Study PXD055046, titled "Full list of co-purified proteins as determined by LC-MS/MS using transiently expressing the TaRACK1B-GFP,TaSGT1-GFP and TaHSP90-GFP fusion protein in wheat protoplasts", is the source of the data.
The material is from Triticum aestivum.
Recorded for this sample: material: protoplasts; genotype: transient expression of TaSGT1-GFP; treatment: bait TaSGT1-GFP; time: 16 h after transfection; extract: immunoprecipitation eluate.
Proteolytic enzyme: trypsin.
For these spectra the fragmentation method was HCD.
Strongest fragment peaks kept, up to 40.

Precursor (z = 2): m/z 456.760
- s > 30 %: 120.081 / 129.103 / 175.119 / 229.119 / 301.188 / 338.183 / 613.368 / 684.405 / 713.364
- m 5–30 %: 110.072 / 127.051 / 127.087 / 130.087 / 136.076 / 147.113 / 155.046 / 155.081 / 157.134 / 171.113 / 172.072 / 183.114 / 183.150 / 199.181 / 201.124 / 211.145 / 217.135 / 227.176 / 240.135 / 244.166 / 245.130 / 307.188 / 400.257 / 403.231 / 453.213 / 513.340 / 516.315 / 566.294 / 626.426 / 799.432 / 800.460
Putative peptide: LDAPLIDR
Confidence: 99%
Modified residues: none
Chemical formula: C40H69N11O13
Theoretical neutral mass: 911.5076 Da
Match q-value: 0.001
Assignments: y1 at 175.119; y3 at 403.231; y4 at 516.315; y5 at 613.368; y5(2+) at 307.188; y6 at 684.405; y7 at 799.432; b2 at 229.119; a2 at 201.124